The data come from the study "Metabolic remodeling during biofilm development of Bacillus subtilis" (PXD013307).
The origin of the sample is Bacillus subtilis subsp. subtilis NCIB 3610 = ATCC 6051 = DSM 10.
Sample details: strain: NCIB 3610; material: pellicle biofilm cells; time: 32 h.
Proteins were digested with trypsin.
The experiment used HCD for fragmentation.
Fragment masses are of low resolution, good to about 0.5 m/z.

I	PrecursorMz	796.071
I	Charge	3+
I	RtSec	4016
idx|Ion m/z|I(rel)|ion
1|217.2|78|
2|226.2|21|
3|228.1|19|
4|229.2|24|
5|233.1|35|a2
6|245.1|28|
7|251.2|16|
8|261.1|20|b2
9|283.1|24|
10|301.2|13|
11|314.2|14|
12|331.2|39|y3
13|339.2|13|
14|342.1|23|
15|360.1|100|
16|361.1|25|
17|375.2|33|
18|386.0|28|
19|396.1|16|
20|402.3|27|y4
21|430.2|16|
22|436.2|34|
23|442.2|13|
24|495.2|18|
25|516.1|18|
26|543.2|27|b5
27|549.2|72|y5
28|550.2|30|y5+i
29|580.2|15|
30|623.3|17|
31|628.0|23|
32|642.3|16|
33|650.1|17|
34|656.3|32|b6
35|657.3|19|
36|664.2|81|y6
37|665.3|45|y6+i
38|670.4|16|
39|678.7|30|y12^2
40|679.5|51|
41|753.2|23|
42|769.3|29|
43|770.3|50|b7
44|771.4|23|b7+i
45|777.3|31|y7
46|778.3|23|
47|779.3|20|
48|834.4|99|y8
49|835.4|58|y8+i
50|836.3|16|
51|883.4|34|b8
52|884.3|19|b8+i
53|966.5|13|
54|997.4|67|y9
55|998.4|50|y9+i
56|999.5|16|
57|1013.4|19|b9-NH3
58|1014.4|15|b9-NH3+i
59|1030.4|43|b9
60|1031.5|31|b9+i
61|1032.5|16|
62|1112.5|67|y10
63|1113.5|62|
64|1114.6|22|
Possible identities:
  LFGPQINLM(+15.99)PFDYGLDFAGVR, probability 99%
Modifications: oxidation on M9; Bonds covered: 14 of 20; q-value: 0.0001; Precursor neutral mass: 2385.191 Da